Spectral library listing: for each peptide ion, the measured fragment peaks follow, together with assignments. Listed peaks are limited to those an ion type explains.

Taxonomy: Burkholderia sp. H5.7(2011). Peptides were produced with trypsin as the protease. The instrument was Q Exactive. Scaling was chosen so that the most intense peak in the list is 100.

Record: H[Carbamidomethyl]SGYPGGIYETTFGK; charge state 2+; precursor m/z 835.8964
120.081 = 17 = immonium F
129.102 = 42 = y1-H2O+
136.075 = 23 = immonium Y
147.112 = 24 = y1+
167.092 = 100 = a1+
186.123 = 6 = y2-H2O+
204.134 = 36 = y2+
212.101 = 20 = int(PGG)
282.119 = 53 = b2+
351.201 = 31 = y3+
452.246 = 8 = y4+
474.208 = 24 = a4+
484.195 = 7 = b4-H2O+
495.223 = 8 = b9++
502.205 = 52 = b4+
553.293 = 20 = y5+
682.342 = 9 = y6+
826.387 = 35 = b8+
826.887 = 39 = precursor-H2O++
827.389 = 48 = precursor-NH3++
989.441 = 7 = b9+
1118.478 = 6 = b10+
1169.585 = 56 = y11+
1201.528 = 6 = b11-H2O+
1389.670 = 21 = y13+
1476.682 = 27 = y14+
Confidence in the match: fairly high, 85%
Alternatives: [Carbamidomethyl]-HSGYPGGIYETTFGK - very low, 5%